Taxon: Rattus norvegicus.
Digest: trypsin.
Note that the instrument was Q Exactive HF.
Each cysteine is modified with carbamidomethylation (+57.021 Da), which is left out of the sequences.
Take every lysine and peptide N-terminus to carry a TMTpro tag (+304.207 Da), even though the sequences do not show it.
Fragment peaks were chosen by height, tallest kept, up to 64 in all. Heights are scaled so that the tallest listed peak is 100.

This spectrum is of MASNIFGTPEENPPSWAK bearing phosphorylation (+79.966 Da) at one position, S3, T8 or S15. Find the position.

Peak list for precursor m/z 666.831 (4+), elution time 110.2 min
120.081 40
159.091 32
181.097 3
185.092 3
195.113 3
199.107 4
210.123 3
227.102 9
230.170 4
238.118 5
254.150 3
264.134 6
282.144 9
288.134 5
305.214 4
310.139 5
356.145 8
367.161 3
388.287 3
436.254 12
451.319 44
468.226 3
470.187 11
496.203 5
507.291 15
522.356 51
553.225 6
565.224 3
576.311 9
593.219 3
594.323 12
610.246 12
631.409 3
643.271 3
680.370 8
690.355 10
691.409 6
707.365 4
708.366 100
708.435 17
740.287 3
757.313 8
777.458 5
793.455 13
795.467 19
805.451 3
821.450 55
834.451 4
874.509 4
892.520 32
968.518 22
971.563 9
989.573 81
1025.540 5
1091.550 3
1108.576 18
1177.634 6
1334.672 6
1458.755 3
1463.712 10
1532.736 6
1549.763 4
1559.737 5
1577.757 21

T8 accounts for b4 at 708.366, b5 at 821.450 and b6 at 968.518, which S3 cannot do. For y4 at 795.467, y5 at 892.520 and y6 at 989.573, T8 gives a match and placement on S15 gives none. Site = T8; peptide = MASNIFGT(ph)PEENPPSWAK.

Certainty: secure
Assignments: y1 at 451.319, y2 at 522.356, y3 at 708.435, y4 at 795.467, y5 at 892.520, y6 at 989.573, y10 at 1458.755, b1 at 436.254, b2 at 507.291, b3 at 594.323, b4 at 708.366, b5 at 821.450, b6 at 968.518, b7 at 1025.540, y3-NH3 at 691.409, y4-H2O at 777.458, y5-H2O at 874.509, y6-H2O at 971.563, b3-H2O at 576.311, b4-H2O at 690.355, b8-H3PO4 at 1108.576, b10-H3PO4 at 1334.672, b11-H3PO4 at 1463.712, b12-H3PO4 at 1577.757, a4 at 680.370, a5 at 793.455, internal PS at 185.092, internal PP at 195.113, internal PE-CO at 199.107, internal PE at 227.102, internal PPS-H2O at 264.134, internal PPS at 282.144, internal PEE at 356.145, internal PPSW at 468.226, internal PEEN at 470.187, Imm-F at 120.081, Imm-W at 159.091, cleaved tag at 305.214